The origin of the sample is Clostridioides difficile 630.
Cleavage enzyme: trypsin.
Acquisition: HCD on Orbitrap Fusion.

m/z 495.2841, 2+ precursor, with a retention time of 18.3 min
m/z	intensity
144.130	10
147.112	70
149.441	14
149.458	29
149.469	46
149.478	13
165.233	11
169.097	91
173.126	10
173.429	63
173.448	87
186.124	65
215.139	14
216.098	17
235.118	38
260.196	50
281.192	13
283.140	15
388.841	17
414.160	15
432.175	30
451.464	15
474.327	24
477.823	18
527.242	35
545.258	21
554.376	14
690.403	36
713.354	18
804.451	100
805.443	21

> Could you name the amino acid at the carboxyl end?
K, lysine.

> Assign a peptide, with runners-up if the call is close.
GKNTDTLIK, probability 99%

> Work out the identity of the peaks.
147.112: y1; 169.097: b2-NH3; 186.124: b2; 215.139: TL internal; 216.098: NT internal; 260.196: y2; 283.140: b3-NH3; 432.175: NTDT internal; 474.327: y4; 690.403: y6; 804.451: y7